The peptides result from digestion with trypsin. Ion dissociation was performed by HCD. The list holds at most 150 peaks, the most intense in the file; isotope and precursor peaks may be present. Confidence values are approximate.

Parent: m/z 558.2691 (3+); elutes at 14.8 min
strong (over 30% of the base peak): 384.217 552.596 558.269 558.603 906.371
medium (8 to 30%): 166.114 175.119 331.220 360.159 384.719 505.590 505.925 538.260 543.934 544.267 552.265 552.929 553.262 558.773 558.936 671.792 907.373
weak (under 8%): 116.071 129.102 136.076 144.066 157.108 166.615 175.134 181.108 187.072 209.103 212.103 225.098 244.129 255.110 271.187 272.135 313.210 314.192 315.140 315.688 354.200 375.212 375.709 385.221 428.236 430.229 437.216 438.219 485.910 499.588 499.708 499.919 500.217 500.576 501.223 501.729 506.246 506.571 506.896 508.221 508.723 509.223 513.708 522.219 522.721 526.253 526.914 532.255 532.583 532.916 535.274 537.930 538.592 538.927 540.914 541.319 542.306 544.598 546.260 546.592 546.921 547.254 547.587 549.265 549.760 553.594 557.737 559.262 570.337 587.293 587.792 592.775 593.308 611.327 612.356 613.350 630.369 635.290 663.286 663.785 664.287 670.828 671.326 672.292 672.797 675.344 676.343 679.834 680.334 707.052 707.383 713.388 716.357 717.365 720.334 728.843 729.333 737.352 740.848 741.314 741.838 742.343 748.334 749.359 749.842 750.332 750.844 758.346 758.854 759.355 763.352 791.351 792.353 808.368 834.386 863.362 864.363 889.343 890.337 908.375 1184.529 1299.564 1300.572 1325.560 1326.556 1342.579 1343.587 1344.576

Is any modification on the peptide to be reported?
Yes, the peptide bears carbamylation on the N-terminus.

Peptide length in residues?
13 amino acid residues.

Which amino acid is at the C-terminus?
It is arginine (R).

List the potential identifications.
[Carbamyl]-DRGQYQDHAIDRR
Confidence: very high, 99%
Not ruled out: nothing close

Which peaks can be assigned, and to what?
m/z 136.076: imm(Y)
m/z 157.108: y1-H2O
m/z 166.114: y2^2
m/z 166.615: y2^2 isotope
m/z 175.119: y1
m/z 181.108: internal HA-CO
m/z 209.103: internal HA
m/z 272.135: internal DR
m/z 313.210: y2-H2O
m/z 314.192: y2-NH3
m/z 315.140: b2
m/z 315.688: y5^2
m/z 331.220: y2
m/z 375.212: y6-H2O^2
m/z 384.217: y6^2
m/z 384.719: y6^2 isotope
m/z 385.221: internal IDR
m/z 428.236: y3-H2O
m/z 437.216: internal DHAI
m/z 438.219: internal DHAI isotope
m/z 500.217: b4
m/z 501.223: b4 isotope
m/z 505.590: y12^3
m/z 505.925: y12^3 isotope
m/z 513.708: b8-NH3^2
m/z 522.219: b8^2
m/z 522.721: b8^2 isotope
m/z 541.319: y4-H2O
m/z 542.306: y4-NH3
m/z 552.265: precursor-H2O^3
m/z 552.596: precursor-NH3^3
m/z 552.929: precursor-NH3^3 isotope
m/z 553.262: precursor-NH3^3 2nd isotope
m/z 553.594: precursor-NH3^3 3rd isotope
m/z 558.269: precursor^3
m/z 558.603: precursor^3 isotope
m/z 558.936: precursor^3 2nd isotope
m/z 587.293: y9^2
m/z 587.792: y9^2 isotope
m/z 612.356: y5-H2O
m/z 630.369: y5
m/z 635.290: a5
m/z 663.286: b5
m/z 664.287: b5 isotope
m/z 670.828: y11-H2O^2
m/z 671.326: y11-H2O^2 isotope
m/z 671.792: b11^2
m/z 672.292: b11^2 isotope
m/z 672.797: b11^2 2nd isotope
m/z 679.834: y11^2
m/z 680.334: y11^2 isotope
m/z 749.842: b12^2
m/z 763.352: a6
m/z 791.351: b6
m/z 792.353: b6 isotope
m/z 889.343: b7-NH3
m/z 906.371: b7
m/z 907.373: b7 isotope
m/z 908.375: b7 2nd isotope
m/z 1325.560: b11-NH3
m/z 1326.556: b11-NH3 isotope
m/z 1342.579: b11
m/z 1343.587: b11 isotope